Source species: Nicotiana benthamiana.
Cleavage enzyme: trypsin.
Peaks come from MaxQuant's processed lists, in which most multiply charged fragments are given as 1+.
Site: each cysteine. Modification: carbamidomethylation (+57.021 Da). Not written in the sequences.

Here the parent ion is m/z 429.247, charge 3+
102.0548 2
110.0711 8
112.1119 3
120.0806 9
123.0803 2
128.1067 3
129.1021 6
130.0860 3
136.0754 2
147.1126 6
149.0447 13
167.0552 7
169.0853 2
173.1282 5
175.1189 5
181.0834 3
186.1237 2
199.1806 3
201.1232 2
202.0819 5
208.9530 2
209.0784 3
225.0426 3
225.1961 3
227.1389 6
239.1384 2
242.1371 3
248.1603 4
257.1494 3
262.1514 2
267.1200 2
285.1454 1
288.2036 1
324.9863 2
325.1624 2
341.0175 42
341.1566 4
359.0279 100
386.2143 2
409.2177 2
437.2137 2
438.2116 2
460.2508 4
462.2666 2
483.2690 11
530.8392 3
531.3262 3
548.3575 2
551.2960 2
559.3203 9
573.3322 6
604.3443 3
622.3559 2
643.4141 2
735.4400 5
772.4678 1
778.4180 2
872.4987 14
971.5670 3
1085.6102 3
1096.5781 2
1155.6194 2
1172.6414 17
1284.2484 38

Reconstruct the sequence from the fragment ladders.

Taking the precursor at m/z 429.247 with its charge of 3+, we get a neutral mass of 1284.719 Da.

y ions in order from the C-terminus, measured from water plus a proton (19.018):
y1 147.1126: +128.0948 = K
y2 248.1603: +101.0477 = T
y? 622.3559: +374.1956 = unidentified residues
y? 735.4400: +113.0841 = L/I
y? 872.4987: +137.0587 = H
y? 971.5670: +99.0683 = V
y? 1085.6102: +114.0432 = N
y? 1172.6414: +87.0312 = S
From the end of the y ladder to the whole peptide (MH+): 113.09 = L/I

From the N-terminus, the b series, with one proton (1.007) as its origin:
b2 201.1232: +200.1159 = a gap, perhaps L/I + S, or T + V
b? 551.2960: +350.1728 = unidentified residues
b? 778.4180: +227.1220 = a gap, perhaps A + R, or L/I + N, or Q + V

Joining the ladders at b 778.4180 and y 622.3559: 114.04 = N
Joining the ladders at b 778.4180 and y 248.1603: 260.16 = a gap, perhaps F + L/I

The steps fix LSNVHLN[260.16 Da]TK, where a mass stands for residues that they leave open. Leu and Ile weigh the same, so both are written L.

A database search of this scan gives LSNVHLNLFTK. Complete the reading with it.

The gap of 260.16 is LF, calculated 260.152.
Peptide mass: 1284.719 Da (calculated).

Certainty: 99%
Peak labels: y(1)+ (147.1126), y(2)+ (248.1603), y(5)+ (622.3559), y(6)+ (735.4400), y(7)+ (872.4987), y(8)+ (971.5670), y(9)+ (1085.6102), y(10)+ (1172.6414), b(2)+ (201.1232), b(5)+ (551.2960), b(7)+ (778.4180), y(1)-H2O+ (129.1021), y(1)-NH3+ (130.0860), y(5)-H2O+ (604.3443), y(10)-NH3+ (1155.6194), a(2)+ (173.1282), int SNVH (438.2116), immonium H (110.0711), immonium F (120.0806)